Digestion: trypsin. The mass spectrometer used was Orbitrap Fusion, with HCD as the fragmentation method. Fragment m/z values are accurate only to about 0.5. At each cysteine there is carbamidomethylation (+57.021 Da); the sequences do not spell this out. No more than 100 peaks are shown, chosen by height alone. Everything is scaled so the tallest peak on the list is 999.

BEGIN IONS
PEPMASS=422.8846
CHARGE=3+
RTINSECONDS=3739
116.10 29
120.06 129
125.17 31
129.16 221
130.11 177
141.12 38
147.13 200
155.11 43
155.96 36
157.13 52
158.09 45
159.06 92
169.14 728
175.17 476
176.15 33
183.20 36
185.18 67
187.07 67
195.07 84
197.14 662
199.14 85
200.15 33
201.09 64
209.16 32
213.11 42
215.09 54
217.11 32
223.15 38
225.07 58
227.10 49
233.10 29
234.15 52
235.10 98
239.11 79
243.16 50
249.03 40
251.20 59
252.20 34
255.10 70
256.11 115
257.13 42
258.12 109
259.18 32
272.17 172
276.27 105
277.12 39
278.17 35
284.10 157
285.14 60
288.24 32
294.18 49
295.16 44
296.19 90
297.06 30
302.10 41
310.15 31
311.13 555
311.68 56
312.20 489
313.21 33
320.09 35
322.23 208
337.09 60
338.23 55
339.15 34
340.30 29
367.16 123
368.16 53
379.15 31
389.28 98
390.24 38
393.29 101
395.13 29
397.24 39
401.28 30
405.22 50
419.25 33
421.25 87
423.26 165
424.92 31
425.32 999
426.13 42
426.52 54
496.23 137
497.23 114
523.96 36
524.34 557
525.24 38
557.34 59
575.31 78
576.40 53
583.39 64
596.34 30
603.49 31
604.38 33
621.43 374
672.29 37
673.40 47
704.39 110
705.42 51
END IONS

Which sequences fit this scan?
TGHAEVPWLEK
ID confidence: confident, 99%
Close rivals: none close

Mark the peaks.
147.13  y(1)
276.27  y(2)
389.28  y(3)
575.31  y(4)
672.29  y(5)
296.19  b(3)
367.16  b(4)
129.16  y(1)-H2O
258.12  y(2)-H2O
496.23  b(5) or b(9)^2

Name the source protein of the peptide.
Calmodulin (AB1Y20_022751, A0AB34JJV4), residues 629 to 639.

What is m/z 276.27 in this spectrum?
The peak at m/z 276.27 comes from y(2), that is, the last 2 residues (EK), charge 1+.

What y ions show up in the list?
y1, y2, y3, y4 and y5.

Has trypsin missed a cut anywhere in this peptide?
Missed cleavages: none.